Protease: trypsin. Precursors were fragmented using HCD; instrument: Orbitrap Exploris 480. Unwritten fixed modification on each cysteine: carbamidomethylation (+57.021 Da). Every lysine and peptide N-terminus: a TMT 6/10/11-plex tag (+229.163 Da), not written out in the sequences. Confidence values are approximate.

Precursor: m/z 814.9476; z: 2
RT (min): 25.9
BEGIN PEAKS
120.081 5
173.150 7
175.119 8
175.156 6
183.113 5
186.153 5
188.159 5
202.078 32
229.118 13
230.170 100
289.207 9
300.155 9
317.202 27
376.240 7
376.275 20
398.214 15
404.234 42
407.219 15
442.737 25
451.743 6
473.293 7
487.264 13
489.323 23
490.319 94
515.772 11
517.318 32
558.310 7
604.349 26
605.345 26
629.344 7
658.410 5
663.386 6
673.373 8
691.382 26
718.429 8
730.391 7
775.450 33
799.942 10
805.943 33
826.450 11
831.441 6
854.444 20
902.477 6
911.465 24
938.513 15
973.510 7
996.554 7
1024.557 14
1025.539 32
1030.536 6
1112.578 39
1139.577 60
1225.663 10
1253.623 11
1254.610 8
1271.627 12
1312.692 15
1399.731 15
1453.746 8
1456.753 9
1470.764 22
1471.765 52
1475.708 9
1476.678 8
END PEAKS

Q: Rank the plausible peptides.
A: SSISSYGIDNK
Posterior probability: 0.99

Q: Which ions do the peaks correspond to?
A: {"376.275": "y1", "490.319": "y2", "605.345": "y3", "718.429": "y4", "775.450": "y5", "938.513": "y6", "1025.539": "y7", "1112.578": "y8", "1225.663": "y9", "1312.692": "y10", "317.202": "b1", "404.234": "b2", "517.318": "b3", "604.349": "b4", "691.382": "b5", "854.444": "b6", "911.465": "b7", "1024.557": "b8", "1139.577": "b9", "1253.623": "b10", "473.293": "y2-NH3", "673.373": "b5-H2O", "289.207": "a1", "376.240": "a2", "489.323": "a3", "663.386": "a5", "826.450": "a6", "996.554": "a8", "805.943": "parent-H2O++", "229.118": "int(ID)", "230.170": "whole tag"}

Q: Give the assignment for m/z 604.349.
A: You are looking at b4 at m/z 604.349, which corresponds to the first 4 residues (SSIS), charge 1+.

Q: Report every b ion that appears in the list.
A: b1, b2, b3, b4, b5, b6, b7, b8, b9 and b10.